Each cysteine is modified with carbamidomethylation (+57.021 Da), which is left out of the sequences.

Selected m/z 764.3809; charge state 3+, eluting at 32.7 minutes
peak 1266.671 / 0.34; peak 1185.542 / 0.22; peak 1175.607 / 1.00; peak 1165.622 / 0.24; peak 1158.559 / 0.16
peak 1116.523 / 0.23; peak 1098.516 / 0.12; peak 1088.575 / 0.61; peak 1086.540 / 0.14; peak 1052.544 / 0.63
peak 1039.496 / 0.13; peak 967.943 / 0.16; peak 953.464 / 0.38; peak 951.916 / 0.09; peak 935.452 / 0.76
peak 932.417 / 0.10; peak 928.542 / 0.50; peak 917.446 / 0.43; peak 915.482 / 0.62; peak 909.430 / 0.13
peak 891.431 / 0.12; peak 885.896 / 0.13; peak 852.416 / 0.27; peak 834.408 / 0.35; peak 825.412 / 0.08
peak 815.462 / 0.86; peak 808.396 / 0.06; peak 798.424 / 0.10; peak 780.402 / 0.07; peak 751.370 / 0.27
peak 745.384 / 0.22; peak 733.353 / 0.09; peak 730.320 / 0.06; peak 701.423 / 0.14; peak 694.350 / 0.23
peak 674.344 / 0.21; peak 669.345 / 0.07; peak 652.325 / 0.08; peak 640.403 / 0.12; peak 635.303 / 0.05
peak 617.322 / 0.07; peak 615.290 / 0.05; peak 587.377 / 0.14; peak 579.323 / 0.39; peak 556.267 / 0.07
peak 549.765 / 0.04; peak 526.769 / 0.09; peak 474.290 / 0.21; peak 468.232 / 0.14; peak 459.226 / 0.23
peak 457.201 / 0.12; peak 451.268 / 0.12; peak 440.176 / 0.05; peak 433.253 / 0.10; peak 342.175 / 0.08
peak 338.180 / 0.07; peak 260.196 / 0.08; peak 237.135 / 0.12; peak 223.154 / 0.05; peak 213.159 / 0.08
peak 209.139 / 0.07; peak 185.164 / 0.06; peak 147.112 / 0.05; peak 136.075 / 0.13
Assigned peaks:
- 147.112: y1
- 260.196: y2
- 474.290: y4
- 587.377: y5
- 701.423: y6
- 815.462: y7
- 928.542: y8
- 1088.575: y9
- 1175.607: y10
- 237.135: b2
- 338.180: b3
- 451.268: b4
- 579.323: b5
- 694.350: b6
- 751.370: b7
- 852.416: b8
- 953.464: b9
- 1116.523: b10
- 909.430: b16²⁺
- 798.424: y7-NH3
- 433.253: b4-H2O
- 733.353: b7-H2O
- 834.408: b8-H2O
- 935.452: b9-H2O
- 468.232: b9-H2O²⁺
- 1098.516: b10-H2O
- 549.765: b10-H2O²⁺
- 1185.542: b11-H2O
- 730.320: b13-NH3²⁺
- 209.139: a2
- 185.164: internal VL-CO
- 213.159: internal VL
- 342.175: internal INN
- 457.201: internal NNID
- 136.075: Y immonium
Interpretation: HVTIQN(deam)GTTYSCINNIDVLK
Match confidence: 0.99
Alternatives: none close
PTMs: deamidation on N6
Precursor mass error: -2.4 ppm
Explained intensity: 63%
Bonds covered: 17 of 19
Precursor neutral mass: 2290.121 Da
Order taken from the database: H1-V2, D17-V18

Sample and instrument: The biological source of the sample is Polytomella sp. SAG 198.80. The study asks which metabolic pathways let the non-photosynthetic green alga Polytomella sp. assimilate butyrate, a volatile fatty acid found in dark fermentation effluents. Cells were grown on acetate or butyrate at 1 gC/L, sampled in exponential phase and compared by label-free quantitative proteomics, with three biological replicates per carbon source. Sample conditions: strain: SAG 198.80; material: cells; medium: HBP medium with butyrate (1 gC/L); time: exponential growth phase. The peptides result from digestion with trypsin. Acquired on Q Exactive HF.